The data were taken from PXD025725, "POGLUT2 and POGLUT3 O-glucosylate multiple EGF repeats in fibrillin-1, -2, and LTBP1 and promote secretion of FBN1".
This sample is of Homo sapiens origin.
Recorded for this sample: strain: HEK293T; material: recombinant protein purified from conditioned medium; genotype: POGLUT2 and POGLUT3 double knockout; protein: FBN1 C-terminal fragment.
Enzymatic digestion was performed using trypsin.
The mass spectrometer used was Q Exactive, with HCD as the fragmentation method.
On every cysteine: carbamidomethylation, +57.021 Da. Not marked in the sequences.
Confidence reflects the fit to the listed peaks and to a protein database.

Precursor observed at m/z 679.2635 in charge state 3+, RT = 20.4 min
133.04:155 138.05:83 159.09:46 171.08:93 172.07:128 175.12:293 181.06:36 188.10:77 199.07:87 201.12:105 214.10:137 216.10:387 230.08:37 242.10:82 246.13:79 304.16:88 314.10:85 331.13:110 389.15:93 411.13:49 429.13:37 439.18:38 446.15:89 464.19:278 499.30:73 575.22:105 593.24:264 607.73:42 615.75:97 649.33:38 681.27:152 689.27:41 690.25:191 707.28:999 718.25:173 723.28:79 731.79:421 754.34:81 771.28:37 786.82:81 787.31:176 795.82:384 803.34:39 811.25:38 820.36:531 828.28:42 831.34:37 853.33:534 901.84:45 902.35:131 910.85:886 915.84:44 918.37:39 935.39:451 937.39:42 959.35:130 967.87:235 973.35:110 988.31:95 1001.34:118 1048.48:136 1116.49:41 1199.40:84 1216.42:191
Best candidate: unknown